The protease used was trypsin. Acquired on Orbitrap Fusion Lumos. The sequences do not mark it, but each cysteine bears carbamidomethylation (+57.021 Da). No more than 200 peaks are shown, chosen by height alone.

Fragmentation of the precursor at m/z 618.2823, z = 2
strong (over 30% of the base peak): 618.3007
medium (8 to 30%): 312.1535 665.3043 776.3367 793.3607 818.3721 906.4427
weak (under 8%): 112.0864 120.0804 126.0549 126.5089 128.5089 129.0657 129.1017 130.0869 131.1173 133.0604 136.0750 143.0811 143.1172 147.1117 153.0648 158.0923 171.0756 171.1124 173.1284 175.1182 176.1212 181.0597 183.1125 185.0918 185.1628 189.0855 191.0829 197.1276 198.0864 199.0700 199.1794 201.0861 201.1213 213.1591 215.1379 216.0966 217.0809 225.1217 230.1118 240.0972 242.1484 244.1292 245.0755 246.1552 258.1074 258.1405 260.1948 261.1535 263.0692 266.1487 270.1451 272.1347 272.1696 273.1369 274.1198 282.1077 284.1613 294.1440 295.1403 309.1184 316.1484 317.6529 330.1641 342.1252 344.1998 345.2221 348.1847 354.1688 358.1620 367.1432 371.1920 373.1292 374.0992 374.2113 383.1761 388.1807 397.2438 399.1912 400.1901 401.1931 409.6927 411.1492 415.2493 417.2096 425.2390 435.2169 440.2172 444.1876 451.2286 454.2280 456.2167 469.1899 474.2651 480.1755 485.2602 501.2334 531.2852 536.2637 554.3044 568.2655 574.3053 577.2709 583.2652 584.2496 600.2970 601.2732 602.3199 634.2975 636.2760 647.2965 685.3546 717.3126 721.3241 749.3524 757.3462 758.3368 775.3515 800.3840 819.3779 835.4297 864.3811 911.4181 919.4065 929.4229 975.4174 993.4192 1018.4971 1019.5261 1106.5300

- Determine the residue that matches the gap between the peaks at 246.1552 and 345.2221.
  The interval measures 99.0669 and matches valine (V), residue mass 99.0684.

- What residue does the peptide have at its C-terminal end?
  Arginine, written R.

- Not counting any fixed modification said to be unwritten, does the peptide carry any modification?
  Yes. To be listed: oxidation on M5.

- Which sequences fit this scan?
  ELEDM[+15.9949]AGEVAR
Probability correct: 0.99

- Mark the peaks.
  531.2852	y5
602.3199	y6
929.4229	y9-CH4SO
800.3840	y8-CH4SO
215.1379	a2
175.1182	y1
685.3546	y7-CH4SO
864.3811	y8
993.4192	y9
345.2221	y3
246.1552	y2
749.3524	y7
266.1487	y5++
469.1899	b4-H2O
225.1217	b2-H2O
975.4174	y9-H2O
158.0923	y1-NH3
474.2651	y4
354.1688	b3-H2O
176.1212	y1 iso1
112.0864	immonium R-NH3
Probable second peptide in the scan: ESLIQETSSNK, 2+, precursor 618.31. Ions: y1 147.1117, b2 217.0809, y2 261.1535, b3 330.1641, y3 348.1847, y4 435.2169, y5 536.2637, y6 665.3043, y7 793.3607, y8 906.4427, y9 1019.5261